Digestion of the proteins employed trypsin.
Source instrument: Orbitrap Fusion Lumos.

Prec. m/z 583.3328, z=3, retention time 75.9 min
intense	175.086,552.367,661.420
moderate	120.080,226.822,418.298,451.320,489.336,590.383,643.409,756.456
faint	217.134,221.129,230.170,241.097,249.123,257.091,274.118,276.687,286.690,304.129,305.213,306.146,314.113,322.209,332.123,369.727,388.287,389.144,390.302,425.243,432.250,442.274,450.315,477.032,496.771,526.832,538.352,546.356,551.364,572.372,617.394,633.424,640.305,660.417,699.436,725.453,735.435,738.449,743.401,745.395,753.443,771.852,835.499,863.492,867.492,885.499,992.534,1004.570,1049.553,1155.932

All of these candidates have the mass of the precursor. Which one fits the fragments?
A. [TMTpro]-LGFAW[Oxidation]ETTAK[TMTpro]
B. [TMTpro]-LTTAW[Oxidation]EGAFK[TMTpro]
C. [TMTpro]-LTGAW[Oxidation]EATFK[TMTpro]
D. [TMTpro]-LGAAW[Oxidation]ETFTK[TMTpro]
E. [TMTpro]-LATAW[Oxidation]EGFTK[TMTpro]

E, which is [TMTpro]-LATAW[Oxidation]EGFTK[TMTpro]. Count the b and y ions that match: 2 for A, 2 for B, 4 for C, 8 for D and 13 for E.

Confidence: strong, 90%
Peak identities:
ion	m/z
y(1) +K[TMTpro]	451.320
y(2) +T	552.367
y(2)^2	276.687
y(3) +F	699.436
y(4) +G	756.456
y(5) +E	885.499
b(1) +[TMTpro]-L	418.298
b(2) +A	489.336
b(3) +T	590.383
b(4) +A	661.420
b(5) +W[Oxidation]	863.492
b(6) +E	992.534
b(7) +G	1049.553
y(4)-H2O	738.449
y(4)-H2O^2	369.727
y(5)-H2O	867.492
b(3)-H2O	572.372
b(4)-H2O	643.409
a(1)	390.302
a(4)	633.424
a(5)	835.499
int. FT-CO	221.129
int. FT	249.123
int. AW[Oxidation]	274.118
int. W[Oxidation]E-CO	304.129
int. GFT	306.146
int. W[Oxidation]E-H2O	314.113
int. W[Oxidation]E	332.123
int. W[Oxidation]EG	389.144
immonium F	120.080
cleaved tag	305.213